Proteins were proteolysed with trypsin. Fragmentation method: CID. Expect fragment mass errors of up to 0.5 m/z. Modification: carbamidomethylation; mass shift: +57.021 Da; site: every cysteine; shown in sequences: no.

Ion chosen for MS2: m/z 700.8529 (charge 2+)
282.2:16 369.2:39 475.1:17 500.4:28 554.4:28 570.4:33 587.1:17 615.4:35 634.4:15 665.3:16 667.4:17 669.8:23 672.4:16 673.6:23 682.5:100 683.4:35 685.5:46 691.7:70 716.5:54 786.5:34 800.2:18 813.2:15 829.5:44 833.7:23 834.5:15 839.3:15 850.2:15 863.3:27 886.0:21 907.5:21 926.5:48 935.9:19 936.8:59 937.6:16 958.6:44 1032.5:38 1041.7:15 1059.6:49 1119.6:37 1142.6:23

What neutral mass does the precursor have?
1399.691 Da, the result of (m/z minus 1.00728) times 2.

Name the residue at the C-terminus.
The residue is arginine (R).

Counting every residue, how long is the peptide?
The peptide is 12 residues long.

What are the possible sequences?
DLLTEITDMSPR(+10), almost certain, 99%

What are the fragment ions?
282.2: y(2), 369.2: y(3), 500.4: y(4), 615.4: y(5), 716.5: y(6), 829.5: y(7), 958.6: y(8), 1059.6: y(9), 587.1: y(10)++, 685.5: b(6), 786.5: b(7), 1032.5: b(9), 1119.6: b(10), 1041.7: y(9)-H2O, 634.4: y(11)-H2O++, 554.4: b(5)-H2O, 667.4: b(6)-H2O, 691.7: prec-H2O++

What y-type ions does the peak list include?
y2, y3, y4, y5, y6, y7, y8, y9 and y10.